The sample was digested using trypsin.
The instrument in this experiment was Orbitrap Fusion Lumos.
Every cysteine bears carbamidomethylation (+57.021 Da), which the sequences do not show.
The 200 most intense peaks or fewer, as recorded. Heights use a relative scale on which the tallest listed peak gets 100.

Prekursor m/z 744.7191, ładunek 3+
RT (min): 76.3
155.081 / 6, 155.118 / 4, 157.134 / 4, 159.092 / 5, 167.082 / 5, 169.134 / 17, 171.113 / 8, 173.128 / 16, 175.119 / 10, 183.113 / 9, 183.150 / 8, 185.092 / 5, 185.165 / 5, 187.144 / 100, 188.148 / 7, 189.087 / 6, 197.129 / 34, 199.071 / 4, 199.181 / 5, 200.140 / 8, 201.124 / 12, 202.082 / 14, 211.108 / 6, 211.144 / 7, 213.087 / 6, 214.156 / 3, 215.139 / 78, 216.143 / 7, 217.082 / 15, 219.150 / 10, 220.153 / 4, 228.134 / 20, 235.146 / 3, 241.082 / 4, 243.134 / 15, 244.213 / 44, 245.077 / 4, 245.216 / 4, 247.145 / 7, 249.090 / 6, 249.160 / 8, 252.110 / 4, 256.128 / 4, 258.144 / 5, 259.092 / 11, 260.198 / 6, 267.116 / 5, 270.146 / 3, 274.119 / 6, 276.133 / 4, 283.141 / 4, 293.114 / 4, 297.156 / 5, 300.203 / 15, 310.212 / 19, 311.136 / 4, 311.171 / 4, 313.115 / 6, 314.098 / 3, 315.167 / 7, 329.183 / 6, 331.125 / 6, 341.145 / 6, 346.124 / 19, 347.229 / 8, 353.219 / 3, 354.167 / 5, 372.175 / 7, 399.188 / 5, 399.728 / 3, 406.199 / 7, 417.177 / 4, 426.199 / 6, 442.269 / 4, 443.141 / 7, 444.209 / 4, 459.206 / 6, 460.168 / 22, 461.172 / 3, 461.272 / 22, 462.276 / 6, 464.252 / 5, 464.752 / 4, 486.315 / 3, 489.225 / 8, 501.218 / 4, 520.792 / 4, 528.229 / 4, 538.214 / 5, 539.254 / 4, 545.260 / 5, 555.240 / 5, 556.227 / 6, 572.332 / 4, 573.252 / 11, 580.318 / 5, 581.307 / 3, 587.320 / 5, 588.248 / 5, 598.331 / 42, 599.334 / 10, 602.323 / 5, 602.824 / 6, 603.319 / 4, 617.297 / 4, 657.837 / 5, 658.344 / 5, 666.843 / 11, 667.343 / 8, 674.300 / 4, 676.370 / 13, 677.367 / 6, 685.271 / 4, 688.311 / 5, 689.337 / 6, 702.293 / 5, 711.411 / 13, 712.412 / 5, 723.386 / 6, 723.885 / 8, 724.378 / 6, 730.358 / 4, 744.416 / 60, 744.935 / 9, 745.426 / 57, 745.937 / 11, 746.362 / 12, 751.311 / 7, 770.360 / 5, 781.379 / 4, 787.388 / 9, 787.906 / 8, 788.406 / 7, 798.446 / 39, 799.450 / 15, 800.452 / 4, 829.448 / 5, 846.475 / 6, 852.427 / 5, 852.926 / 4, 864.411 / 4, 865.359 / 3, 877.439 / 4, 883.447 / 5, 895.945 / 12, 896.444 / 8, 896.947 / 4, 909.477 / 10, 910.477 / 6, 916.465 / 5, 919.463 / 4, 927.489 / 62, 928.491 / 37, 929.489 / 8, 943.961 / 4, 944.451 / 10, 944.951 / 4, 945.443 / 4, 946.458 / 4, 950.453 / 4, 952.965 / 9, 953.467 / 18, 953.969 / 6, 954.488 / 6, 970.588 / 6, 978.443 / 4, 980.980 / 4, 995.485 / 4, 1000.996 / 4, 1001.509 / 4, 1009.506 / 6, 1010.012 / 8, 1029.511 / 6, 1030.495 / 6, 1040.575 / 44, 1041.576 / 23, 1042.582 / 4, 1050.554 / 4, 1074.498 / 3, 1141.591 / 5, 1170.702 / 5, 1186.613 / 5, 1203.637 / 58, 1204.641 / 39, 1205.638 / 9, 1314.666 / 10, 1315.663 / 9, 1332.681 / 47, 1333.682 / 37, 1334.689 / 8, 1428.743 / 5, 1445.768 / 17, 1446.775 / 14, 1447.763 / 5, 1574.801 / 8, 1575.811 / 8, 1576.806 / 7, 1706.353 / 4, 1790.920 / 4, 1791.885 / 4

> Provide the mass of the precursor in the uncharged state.
2231.135 Da, i.e. (m/z − 1.00728) × 3.

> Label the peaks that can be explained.
| m/z | ion |
|---|---|
| 260.198 | y2 +LK |
| 347.229 | y3 +S |
| 461.272 | y4 +N |
| 598.331 | y5 +H |
| 711.411 | y6 +I |
| 798.446 | y7 +S |
| 399.728 | y7^2+ |
| 927.489 | y8 +E |
| 464.252 | y8^2+ |
| 1040.575 | y9 +I |
| 520.792 | y9^2+ |
| 1203.637 | y10 +Y |
| 602.323 | y10^2+ |
| 1332.681 | y11 +E |
| 666.843 | y11^2+ |
| 1445.768 | y12 +I |
| 723.386 | y12^2+ |
| 1574.801 | y13 +E |
| 787.906 | y13^2+ |
| 852.427 | y14^2+ +E |
| 895.945 | y15^2+ +S |
| 952.965 | y16^2+ +N |
| 1009.506 | y17^2+ +L |
| 215.139 | b2 +LT |
| 442.269 | b4 +LN |
| 658.344 | b6 +SE |
| 787.388 | b7 +E |
| 1029.511 | b9 +IE |
| 580.318 | y5-H2O |
| 581.307 | y5-NH3 |
| 909.477 | y8-H2O |
| 1186.613 | y10-NH3 |
| 1314.666 | y11-H2O |
| 657.837 | y11-H2O^2+ |
| 1428.743 | y12-NH3 |
| 943.961 | y16-H2O^2+ |
| 944.451 | y16-NH3^2+ |
| 1000.996 | y17-NH3^2+ |
| 197.129 | b2-H2O |
| 310.212 | b3-H2O |
| 770.360 | b7-NH3 |
| 883.447 | b8-NH3 |
| 877.439 | b15-H2O^2+ |
| 187.144 | a2 |
| 1001.509 | a9 |
| 173.128 | int SI-CO |
| 183.113 | int SI-H2O |
| 189.087 | int SE-CO |
| 199.071 | int SE-H2O |
| 200.140 | int LN-CO |
| 201.124 | int SI |
| 202.082 | int NS |
| 217.082 | int SE |
| 228.134 | int LN |
| 241.082 | int EE-H2O |
| 243.134 | int EI |
| 252.110 | int HN |
| 259.092 | int EE |
| 293.114 | int EY |
| 297.156 | int LNS-H2O |
| 311.171 | int TLN-H2O |
| 313.115 | int NSE-H2O |
| 315.167 | int LNS |
| 329.183 | int TLN |
| 331.125 | int NSE |
| 346.124 | int SEE |
| 354.167 | int EEI-H2O |
| 372.175 | int EEI |
| 406.199 | int IEY |
| 444.209 | int LNSE |
| 459.206 | int SEEI |
| 460.168 | int NSEE |
| 501.218 | int EEIE |
| 188.148 | a2 13C |
| 216.143 | b2 13C |
| 461.172 | int NSEE 13C |
| 462.276 | y4 13C |
| 464.752 | y8^2+ 13C |
| 599.334 | y5 13C |
| 602.824 | y10^2+ 13C |
| 667.343 | y11^2+ 13C |
| 712.412 | y6 13C |
| 723.885 | y12^2+ 13C |
| 788.406 | y13^2+ 13C |
| 799.450 | y7 13C |
| 800.452 | y7 13C2 |
| 852.926 | y14^2+ 13C |
| 896.444 | y15^2+ 13C |
| 896.947 | y15^2+ 13C2 |
| 910.477 | y8-H2O 13C |
| 928.491 | y8 13C |
| 929.489 | y8 13C2 |
| 944.951 | y16-NH3^2+ 13C |
| 953.467 | y16^2+ 13C |
| 953.969 | y16^2+ 13C2 |
| 1010.012 | y17^2+ 13C |
| 1041.576 | y9 13C |
| 1042.582 | y9 13C2 |
| 1204.641 | y10 13C |
| 1205.638 | y10 13C2 |
| 1315.663 | y11-H2O 13C |
| 1333.682 | y11 13C |
| 1334.689 | y11 13C2 |
| 1446.775 | y12 13C |
| 1575.811 | y13 13C |
| 1576.806 | y13 13C2 |

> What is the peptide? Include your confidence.
LTLNSEEIEYIESIHNSLK
How sure: very strong

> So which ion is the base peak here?
m/z 187.144 is due to a2, that is, the first 2 residues (LT), charge 1+, minus CO.

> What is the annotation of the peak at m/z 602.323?
It is y10^2+ at m/z 602.323: the last 10 residues (YIESIHNSLK), charge 2+.

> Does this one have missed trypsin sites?
No missed sites.

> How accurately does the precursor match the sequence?
Theoretical m/z 744.7180; mass error +1.5 ppm.